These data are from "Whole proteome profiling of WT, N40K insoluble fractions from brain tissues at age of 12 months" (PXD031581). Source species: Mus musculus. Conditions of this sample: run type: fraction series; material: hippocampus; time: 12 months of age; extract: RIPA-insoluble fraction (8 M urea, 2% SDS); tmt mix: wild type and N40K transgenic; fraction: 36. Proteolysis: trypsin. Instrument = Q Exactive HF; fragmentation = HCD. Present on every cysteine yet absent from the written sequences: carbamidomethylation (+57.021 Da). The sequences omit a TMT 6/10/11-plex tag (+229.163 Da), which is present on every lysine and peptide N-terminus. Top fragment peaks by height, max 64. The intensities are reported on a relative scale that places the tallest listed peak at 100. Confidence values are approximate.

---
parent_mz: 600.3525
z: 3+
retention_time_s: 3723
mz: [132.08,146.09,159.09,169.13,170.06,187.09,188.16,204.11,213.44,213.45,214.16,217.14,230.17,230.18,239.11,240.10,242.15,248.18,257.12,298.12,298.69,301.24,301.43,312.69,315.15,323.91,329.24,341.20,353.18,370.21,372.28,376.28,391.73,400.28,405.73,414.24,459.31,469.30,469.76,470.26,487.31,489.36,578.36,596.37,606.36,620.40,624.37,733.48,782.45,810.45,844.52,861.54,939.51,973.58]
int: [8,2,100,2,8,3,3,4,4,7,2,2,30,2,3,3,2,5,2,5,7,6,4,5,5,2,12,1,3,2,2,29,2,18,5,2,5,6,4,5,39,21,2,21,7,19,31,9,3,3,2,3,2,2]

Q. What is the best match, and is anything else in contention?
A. VASHWQQLMLK, 0.99

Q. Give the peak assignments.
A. 376.28 (y1), 489.36 (y2), 620.40 (y3), 733.48 (y4), 861.54 (y5), 329.24 (b1), 400.28 (b2), 487.31 (b3), 624.37 (b4), 312.69 (b4 2+), 810.45 (b5), 405.73 (b5 2+), 469.76 (b6 2+), 844.52 (y5-NH3), 469.30 (b3-H2O), 606.36 (b4-H2O), 301.24 (a1), 372.28 (a2), 459.31 (a3), 596.37 (a4), 782.45 (a5), 214.16 (internal QL-CO), 242.15 (internal QL), 257.12 (internal QQ), 315.15 (internal WQ), 370.21 (internal QQL), 159.09 (immonium W), 230.17 (intact tag), 470.26 (b6 2+ isotope)

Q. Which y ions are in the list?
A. y1, y2, y3, y4 and y5.

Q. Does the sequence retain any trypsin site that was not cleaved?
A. No.

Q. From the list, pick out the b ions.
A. b1, b2, b3, b4, b5 and b6.